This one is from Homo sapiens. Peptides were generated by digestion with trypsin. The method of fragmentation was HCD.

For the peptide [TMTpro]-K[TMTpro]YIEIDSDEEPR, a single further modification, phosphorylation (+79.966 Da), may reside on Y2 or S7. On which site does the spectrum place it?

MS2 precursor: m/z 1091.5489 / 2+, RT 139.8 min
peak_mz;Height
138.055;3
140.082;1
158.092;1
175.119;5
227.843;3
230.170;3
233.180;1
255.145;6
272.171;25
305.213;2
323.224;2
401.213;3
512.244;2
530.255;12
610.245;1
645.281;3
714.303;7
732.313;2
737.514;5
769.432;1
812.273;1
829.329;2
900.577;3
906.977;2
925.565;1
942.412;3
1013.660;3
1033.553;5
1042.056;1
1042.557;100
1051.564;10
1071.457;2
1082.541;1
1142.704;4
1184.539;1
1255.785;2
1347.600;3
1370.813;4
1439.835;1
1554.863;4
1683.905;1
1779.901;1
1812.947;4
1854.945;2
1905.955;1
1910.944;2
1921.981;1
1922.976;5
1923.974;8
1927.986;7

Modified at S7: [TMTpro]-K[TMTpro]YIEIDS[Phospho]DEEPR. It is S7, and not Y2, that fits b3 at 1013.660, b4 at 1142.704 and b6 at 1370.813.

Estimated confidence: 99%
Annotation: 1042.557 [prec-H3PO4²⁺] | 272.171 [y2] | 530.255 [y4] | 714.303 [y6-H3PO4] | 255.145 [y2-NH3] | 175.119 [y1] | 737.514 [b1] | 1812.947 [b10-H3PO4] | 1370.813 [b6] | 1554.863 [b8-H3PO4] | 1142.704 [b4] | 645.281 [y5] | 1013.660 [b3] | 1347.600 [y11-H3PO4] | 401.213 [y3] | 900.577 [b2] | 942.412 [y8-H3PO4] | 512.244 [y4-H2O] | 829.329 [y7-H3PO4] | 305.213 [intact tag] | 1071.457 [y9-H3PO4] | 1255.785 [b5] | 906.977 [b10-H3PO4²⁺] | 158.092 [y1-NH3] | 1683.905 [b9-H3PO4] | 812.273 [y6] | 1082.541 [prec-H2O²⁺] | 1439.835 [b7-H3PO4] | 1184.539 [y10-H3PO4]